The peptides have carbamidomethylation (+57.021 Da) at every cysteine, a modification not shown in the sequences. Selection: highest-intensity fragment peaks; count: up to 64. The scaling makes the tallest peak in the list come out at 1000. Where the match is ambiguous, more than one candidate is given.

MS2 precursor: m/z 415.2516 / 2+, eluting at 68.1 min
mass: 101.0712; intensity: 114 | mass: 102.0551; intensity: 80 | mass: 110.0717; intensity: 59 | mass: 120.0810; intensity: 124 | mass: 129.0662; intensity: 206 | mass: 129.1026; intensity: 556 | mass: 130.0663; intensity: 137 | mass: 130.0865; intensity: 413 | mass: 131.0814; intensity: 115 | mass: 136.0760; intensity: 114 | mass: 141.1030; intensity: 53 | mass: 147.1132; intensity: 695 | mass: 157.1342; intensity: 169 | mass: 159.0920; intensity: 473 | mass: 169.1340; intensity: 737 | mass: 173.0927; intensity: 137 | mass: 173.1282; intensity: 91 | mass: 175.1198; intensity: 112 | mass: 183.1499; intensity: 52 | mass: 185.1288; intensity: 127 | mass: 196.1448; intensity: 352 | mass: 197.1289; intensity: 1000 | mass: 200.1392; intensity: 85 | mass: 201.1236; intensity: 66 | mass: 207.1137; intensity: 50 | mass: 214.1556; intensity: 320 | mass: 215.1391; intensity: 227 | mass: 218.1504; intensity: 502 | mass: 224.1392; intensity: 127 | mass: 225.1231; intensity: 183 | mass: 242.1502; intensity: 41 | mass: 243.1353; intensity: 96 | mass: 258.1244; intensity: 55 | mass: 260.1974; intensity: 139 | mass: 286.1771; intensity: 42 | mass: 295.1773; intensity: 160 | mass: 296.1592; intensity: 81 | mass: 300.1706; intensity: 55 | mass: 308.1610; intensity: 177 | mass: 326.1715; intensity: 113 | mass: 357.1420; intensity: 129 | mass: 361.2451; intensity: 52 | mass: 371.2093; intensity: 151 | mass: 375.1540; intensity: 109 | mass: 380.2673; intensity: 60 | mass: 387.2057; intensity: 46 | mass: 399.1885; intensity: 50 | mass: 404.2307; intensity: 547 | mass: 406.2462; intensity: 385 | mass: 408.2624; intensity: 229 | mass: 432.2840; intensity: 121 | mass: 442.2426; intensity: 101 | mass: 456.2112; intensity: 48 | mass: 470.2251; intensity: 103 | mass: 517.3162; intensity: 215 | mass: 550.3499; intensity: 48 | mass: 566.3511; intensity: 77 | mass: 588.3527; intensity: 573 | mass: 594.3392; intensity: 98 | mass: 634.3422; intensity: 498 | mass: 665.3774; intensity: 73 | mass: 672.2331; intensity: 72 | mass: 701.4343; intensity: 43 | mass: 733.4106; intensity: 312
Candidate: QIALWAK
Probability correct: 99%
PTMs: none; Calculated monoisotopic mass: 828.4858 Da; Backbone bonds with an ion: 6 of 6; Measured neutral mass: 828.489 Da; Residues whose order the peaks leave open: none
Matched peaks:
101.0712  a1
129.1026  y1-H2O
130.0865  y1-NH3
147.1132  y1
157.1342  internal IA-CO
159.0920  imm(W)
185.1288  internal IA
200.1392  y2-H2O
201.1236  y2-NH3
214.1556  a2
218.1504  y2
224.1392  b2-H2O
225.1231  b2-NH3
242.1502  b2
258.1244  internal WA
295.1773  b3-H2O
296.1592  b3-NH3
300.1706  internal LW
371.2093  internal ALW
387.2057  y3-NH3
404.2307  y3
406.2462  p-H2O++
408.2624  b4-H2O
442.2426  internal ALWA
517.3162  y4
588.3527  y5
594.3392  b5-H2O
665.3774  b6-H2O
701.4343  y6

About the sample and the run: Species sampled: Bombyx mori. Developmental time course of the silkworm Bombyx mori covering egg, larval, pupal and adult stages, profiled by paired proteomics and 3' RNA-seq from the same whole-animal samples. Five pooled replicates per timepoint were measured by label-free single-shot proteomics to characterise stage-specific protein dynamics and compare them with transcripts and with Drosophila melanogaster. Recorded for this sample: material: whole animal; time: pupa, day 3 post-pupation; stage: pupa. The protease used was trypsin. Acquisition details: instrument Orbitrap Exploris 480, fragmentation HCD.